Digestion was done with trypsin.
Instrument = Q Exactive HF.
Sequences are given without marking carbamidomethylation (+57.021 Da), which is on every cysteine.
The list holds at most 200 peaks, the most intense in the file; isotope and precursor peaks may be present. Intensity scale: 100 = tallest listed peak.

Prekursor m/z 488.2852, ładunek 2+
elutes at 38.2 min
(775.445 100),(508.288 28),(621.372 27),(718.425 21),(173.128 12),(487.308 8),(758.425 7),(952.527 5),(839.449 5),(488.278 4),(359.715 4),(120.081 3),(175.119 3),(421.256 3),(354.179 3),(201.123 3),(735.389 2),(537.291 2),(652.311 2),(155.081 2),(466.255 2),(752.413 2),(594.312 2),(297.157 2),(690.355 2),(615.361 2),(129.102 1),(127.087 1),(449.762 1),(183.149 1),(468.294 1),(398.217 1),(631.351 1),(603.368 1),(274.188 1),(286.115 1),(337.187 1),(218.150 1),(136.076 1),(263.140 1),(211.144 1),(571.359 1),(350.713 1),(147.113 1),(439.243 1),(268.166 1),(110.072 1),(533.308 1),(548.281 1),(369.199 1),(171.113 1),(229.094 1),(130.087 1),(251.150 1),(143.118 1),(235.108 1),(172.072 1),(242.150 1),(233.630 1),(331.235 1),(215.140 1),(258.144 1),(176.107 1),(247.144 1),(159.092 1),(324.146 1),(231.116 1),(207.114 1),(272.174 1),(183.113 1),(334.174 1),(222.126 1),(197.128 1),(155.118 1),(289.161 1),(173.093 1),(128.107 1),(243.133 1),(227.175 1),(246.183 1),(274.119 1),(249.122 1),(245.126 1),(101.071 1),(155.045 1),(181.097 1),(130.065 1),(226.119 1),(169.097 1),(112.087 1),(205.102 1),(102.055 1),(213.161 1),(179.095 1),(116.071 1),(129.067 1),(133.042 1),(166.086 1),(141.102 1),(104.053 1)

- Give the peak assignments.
  112.087	immonium R-NH3
120.081	immonium F
127.087	internal GP-CO
143.118	internal LG-CO
155.081	internal GP
171.113	internal LG
173.128	a2
175.119	y1
183.113	b2-H2O
183.149	internal PL-CO
201.123	b2
207.114	internal SF-CO
211.144	internal PL
235.108	internal SF
247.144	internal FV
258.144	b3
268.166	internal LGP
274.188	y2
334.174	internal SFV
337.187	b4-H2O
350.713	y6-H2O 2+
359.715	y6 2+
421.256	y3
508.288	y4
603.368	y5-H2O
621.372	y5
718.425	y6
758.425	y7-NH3
775.445	y7

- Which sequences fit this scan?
  SLGPLSFVR
Probability correct: 99%